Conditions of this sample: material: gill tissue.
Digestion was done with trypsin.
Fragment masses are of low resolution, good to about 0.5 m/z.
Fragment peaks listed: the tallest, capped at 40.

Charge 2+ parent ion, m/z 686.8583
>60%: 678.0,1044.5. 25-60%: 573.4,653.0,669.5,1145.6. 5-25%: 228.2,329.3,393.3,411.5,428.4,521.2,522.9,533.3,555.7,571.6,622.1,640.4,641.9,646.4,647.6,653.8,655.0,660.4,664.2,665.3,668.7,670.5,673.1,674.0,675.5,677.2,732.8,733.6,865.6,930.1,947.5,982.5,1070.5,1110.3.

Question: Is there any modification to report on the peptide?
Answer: None to report.

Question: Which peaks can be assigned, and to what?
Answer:
228.2 b2+
329.3 b3+
522.9 y9++
533.3 y4+
573.4 y10++
640.4 b6+
646.4 y5+
678.0 precursor-H2O++
733.6 y6+
947.5 y8+
1044.5 y9+
1070.5 b10+
1145.6 y10+

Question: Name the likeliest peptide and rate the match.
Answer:
- NITPTLSIDDQR: 99%

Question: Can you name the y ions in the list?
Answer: y4, y5, y6, y8, y9 and y10.

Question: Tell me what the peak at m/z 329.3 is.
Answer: The ion b3+ accounts for m/z 329.3: the first 3 residues (NIT), charge 1+.

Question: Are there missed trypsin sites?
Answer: No.